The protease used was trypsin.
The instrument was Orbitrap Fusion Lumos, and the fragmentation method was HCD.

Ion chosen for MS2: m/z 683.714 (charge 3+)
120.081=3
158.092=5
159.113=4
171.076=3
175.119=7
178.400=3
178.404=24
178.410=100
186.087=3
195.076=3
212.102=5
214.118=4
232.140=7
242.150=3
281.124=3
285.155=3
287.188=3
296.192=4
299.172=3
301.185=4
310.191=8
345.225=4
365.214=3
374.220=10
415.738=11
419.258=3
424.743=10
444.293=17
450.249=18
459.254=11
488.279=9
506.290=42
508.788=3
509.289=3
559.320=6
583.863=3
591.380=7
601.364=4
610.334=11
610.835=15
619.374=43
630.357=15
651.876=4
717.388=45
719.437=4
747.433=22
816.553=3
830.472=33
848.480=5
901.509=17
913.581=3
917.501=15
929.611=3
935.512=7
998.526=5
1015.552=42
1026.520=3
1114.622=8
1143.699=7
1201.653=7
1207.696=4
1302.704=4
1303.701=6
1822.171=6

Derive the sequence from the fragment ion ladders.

A precursor at m/z 683.714 with charge 3+ means a neutral mass of 2048.120 Da.

y ladder from the C-terminus, baseline water + proton = 19.018:
y1 175.119: +156.101 = R
y2 232.140: +57.021 = G
y3 345.225: +113.085 = L/I
y4 444.293: +99.068 = V
y5 559.320: +115.027 = D
y6 630.357: +71.037 = A
y7 717.388: +87.031 = S
y8 830.472: +113.084 = L/I
y9 901.509: +71.037 = A
y10 1015.552: +114.043 = N
y11 1114.622: +99.070 = V
y12 1201.653: +87.031 = S
y13 1302.704: +101.051 = T
Whole peptide (MH+) minus the last y ion: 746.42 = a stretch that the mass alone does not identify

b ions, from the N-terminus, starting at a proton (1.007):
b? 419.258: +418.251 = a gap consistent with N, or G + G, after taking off the terminal +304.21
b? 506.290: +87.032 = S
b? 619.374: +113.084 = L/I
b? 747.433: +128.059 = Q
b? 848.480: +101.047 = T
b? 935.512: +87.032 = S

The steps fix <418.251>SLQTSVNALSADVLGR, where a mass stands for residues that they leave open. Each L may be isoleucine.

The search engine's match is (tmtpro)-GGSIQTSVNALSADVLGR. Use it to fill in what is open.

The gap of 418.251 is (tmtpro)-GG, calculated 418.250.
Its calculated mass is 2048.119 Da, and the precursor gives 2048.120.

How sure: 0.99
Peaks accounted for: {"175.119": "y1", "232.140": "y2", "345.225": "y3", "444.293": "y4", "559.320": "y5", "630.357": "y6", "717.388": "y7", "830.472": "y8", "415.738": "y8^2", "901.509": "y9", "1015.552": "y10", "1114.622": "y11", "1201.653": "y12", "1302.704": "y13", "419.258": "b2", "506.290": "b3", "619.374": "b4", "747.433": "b5", "848.480": "b6", "935.512": "b7", "158.092": "y1-NH3", "998.526": "y10-NH3", "488.279": "b3-H2O", "601.364": "b4-H2O", "917.501": "b7-H2O", "591.380": "a4", "719.437": "a5", "186.087": "int. NA", "214.118": "int. VN", "242.150": "int. IQ", "285.155": "int. VNA", "299.172": "int. NAL"}